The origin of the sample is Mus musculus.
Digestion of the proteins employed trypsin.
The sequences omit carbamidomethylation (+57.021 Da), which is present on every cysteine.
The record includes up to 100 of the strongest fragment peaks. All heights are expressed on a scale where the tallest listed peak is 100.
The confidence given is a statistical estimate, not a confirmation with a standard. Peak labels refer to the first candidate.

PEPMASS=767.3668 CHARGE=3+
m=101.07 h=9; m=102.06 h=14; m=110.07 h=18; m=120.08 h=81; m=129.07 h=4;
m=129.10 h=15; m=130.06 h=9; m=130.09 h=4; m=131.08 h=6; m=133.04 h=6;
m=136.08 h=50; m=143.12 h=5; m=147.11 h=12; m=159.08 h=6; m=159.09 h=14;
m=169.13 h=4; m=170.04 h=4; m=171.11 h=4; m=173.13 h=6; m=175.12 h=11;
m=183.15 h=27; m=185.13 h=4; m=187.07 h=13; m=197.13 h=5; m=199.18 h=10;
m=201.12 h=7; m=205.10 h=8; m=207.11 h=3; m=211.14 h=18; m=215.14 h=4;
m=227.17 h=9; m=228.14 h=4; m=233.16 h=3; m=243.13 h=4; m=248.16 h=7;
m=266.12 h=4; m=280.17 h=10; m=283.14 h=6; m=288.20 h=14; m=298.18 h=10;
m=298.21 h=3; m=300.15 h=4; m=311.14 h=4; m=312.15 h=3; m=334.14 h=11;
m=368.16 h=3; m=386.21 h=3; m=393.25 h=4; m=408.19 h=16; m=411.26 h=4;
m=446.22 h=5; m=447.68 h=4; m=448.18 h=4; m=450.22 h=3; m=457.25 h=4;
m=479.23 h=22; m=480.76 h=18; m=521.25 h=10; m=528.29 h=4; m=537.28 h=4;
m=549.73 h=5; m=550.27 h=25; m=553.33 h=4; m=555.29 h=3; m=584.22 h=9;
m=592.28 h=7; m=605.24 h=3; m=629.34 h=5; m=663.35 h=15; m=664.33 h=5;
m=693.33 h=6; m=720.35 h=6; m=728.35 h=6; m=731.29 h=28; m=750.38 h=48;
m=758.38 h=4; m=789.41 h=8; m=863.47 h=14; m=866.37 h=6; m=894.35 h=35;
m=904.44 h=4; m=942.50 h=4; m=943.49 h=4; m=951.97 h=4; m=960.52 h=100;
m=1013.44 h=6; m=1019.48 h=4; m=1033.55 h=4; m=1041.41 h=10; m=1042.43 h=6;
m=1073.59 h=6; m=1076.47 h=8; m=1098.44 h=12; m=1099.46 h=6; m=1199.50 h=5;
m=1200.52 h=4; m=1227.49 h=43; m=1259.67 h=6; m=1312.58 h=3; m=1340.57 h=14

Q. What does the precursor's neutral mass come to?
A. It is 2299.079 Da, since (m/z − 1.00728) × 3 gives that value.

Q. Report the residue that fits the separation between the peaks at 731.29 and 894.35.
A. The difference is 163.06, which corresponds to tyrosine (Y), residue mass 163.06.

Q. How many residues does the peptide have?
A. The peptide is 20 residues long.

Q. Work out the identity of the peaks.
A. [(147.11, "y1 +K"), (248.16, "y2 +T"), (408.19, "y3 +C"), (479.23, "y4 +A"), (550.27, "y5 +A"), (663.35, "y6 +L"), (750.38, "y7 +S"), (863.47, "y8 +L"), (960.52, "y9 +P"), (480.76, "y9 2+"), (1073.59, "y10 +L"), (1259.67, "y12 +GE"), (266.12, "b2 +HQ"), (584.22, "b5 +GTC"), (731.29, "b6 +F"), (894.35, "b7 +Y"), (447.68, "b7 2+"), (1098.44, "b9 +FG"), (549.73, "b9 2+"), (1227.49, "b10 +E"), (1340.57, "b11 +L"), (129.10, "y1-H2O"), (130.09, "y1-NH3"), (943.49, "y9-NH3"), (605.24, "b10-H2O 2+"), (1199.50, "a10"), (131.08, "int. GT-CO"), (159.08, "int. GT"), (173.13, "int. LS-CO"), (183.15, "int. LP-CO"), (185.13, "int. LA"), (187.07, "int. GE"), (201.12, "int. LS"), (205.10, "int. FG"), (211.14, "int. LP"), (215.14, "int. EL-CO"), (243.13, "int. EL"), (280.17, "int. PLS-H2O"), (283.14, "int. FY-CO"), (298.18, "int. PLS"), (300.15, "int. GEL"), (311.14, "int. FY"), (334.14, "int. FGE"), (368.16, "int. YFG"), (411.26, "int. LPLS"), (553.33, "int. PLSLAA"), (101.07, "imm. Q"), (102.06, "imm. E"), (110.07, "imm. H"), (120.08, "imm. F"), (133.04, "imm. C(cam)"), (136.08, "imm. Y"), (448.18, "b7 2+ isotope")]

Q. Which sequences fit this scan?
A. HQGTCFYFGELPLSLAACTK
ID confidence: 99%

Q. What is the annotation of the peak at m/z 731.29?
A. Peak m/z 731.29 -> b6: the first 6 residues (HQGTCF), charge 1+.